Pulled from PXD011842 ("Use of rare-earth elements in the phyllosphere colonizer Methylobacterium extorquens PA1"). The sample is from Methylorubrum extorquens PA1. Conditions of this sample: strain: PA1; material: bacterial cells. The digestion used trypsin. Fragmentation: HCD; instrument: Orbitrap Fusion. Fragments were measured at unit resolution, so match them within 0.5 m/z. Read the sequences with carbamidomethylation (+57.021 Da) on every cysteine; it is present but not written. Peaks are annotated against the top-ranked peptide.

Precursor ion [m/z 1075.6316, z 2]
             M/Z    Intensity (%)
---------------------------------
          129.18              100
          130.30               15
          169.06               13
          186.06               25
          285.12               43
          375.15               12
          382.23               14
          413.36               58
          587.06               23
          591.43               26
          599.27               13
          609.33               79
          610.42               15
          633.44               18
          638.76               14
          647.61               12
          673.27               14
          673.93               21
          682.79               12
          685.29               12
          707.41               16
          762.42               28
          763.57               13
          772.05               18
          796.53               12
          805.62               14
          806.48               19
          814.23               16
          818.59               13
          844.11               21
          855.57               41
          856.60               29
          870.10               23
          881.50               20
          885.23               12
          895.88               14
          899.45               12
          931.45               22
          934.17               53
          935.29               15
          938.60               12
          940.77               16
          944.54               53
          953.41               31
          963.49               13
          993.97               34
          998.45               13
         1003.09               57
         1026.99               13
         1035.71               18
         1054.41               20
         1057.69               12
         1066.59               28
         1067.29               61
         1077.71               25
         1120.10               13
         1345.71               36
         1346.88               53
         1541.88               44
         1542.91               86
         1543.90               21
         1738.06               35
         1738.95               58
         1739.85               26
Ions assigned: a2 at 129.18 | b3 at 285.12 | b4 at 413.36 | b6-H2O at 591.43 | b6 at 609.33 | b6 iso1 at 610.42 | y6 at 633.44 | y14++ at 673.27 | b8 at 805.62 | b20++ at 953.41 | precursor-H2O++ at 1066.59 | y14 at 1345.71 | y16 at 1541.88 | y18 at 1738.06
Best hit: VGKKPVPVPSGVTATVTGQTVK
Match confidence: fairly high, 90%
Also possible: none in contention
Molecular formula: C96H168N26O29
Cleavages seen: 6 of 21
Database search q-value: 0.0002
Protein's organism: Methylorubrum extorquens
Precursor neutral mass: 2149.249 Da